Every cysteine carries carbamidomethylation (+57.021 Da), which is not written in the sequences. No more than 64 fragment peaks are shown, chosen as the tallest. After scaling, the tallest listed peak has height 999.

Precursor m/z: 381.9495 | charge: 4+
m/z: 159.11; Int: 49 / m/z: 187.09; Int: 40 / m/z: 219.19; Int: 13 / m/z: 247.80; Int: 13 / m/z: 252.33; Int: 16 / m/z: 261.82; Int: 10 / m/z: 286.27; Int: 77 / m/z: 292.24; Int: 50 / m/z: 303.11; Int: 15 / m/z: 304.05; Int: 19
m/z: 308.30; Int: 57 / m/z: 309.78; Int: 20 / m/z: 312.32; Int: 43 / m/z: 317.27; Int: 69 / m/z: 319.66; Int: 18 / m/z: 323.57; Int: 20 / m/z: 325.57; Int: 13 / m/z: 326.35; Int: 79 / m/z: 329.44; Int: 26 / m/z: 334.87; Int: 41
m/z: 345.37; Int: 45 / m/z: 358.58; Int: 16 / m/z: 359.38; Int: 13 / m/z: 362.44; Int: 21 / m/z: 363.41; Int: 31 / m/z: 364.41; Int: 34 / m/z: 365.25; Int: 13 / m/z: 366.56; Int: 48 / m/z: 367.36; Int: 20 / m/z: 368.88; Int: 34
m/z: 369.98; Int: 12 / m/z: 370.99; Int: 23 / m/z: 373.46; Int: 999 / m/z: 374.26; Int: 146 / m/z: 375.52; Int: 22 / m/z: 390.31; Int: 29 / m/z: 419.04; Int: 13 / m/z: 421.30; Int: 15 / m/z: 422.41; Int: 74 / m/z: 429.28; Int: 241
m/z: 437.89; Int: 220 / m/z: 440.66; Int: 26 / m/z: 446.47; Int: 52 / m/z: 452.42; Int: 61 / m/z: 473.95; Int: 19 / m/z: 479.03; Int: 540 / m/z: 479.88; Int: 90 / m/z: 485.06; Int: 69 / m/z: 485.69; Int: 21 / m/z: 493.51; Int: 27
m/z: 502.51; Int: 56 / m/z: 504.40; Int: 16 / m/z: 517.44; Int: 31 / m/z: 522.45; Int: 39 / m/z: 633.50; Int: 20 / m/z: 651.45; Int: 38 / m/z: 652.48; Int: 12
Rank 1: AVHLTEQGADKAER
Confidence: very strong
Next best: nothing close
Elemental formula: C63H105N21O23 | Explained intensity: 37% | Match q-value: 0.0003 | Protein: Protein translocase subunit SecA 1 (secA1, A6QF62) | Protein positions: 264-277 | Species: Staphylococcus aureus | Measured neutral mass: 1523.769 Da | Residues the ladder does not order: A1-H3, L4-T5, G8-R14
Fragment assignments: y7^2 at 373.46, y8^2 at 437.89, y9^2 at 502.51, b3 at 308.30, b5 at 522.45, b6 at 651.45, b7^2 at 390.31, b6 13C at 652.48

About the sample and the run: The sample derives from Staphylococcus aureus subsp. aureus str. Newman. The digesting enzyme was trypsin. Peptides were fragmented with CID. Fragment tolerance: 0.5 m/z.